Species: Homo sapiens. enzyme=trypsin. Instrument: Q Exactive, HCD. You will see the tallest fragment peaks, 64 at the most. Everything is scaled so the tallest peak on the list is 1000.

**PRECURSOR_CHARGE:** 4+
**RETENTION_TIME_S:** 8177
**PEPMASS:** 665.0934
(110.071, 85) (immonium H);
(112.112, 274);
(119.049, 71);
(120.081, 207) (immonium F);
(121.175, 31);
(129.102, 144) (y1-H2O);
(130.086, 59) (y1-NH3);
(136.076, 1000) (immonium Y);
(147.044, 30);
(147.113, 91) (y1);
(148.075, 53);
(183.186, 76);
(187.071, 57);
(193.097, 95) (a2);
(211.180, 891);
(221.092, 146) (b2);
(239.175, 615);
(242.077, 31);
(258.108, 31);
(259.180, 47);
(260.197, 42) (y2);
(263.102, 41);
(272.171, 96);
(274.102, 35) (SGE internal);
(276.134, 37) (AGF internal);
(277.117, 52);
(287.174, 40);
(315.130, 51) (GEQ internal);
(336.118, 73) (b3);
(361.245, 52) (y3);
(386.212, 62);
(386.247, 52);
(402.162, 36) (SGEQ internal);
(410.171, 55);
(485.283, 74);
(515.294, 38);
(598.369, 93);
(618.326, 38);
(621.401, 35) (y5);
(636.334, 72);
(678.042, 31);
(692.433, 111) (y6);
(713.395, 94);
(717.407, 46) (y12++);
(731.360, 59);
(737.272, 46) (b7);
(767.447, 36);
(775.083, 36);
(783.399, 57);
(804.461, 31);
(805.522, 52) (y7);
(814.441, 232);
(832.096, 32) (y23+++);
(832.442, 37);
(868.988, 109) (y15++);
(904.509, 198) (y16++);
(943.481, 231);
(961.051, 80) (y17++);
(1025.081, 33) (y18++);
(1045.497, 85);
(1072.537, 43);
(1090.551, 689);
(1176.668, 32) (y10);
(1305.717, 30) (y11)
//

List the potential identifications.
YGDSGEQIAGFVKEFSHIAFLTIK
Assignment confidence: 0.99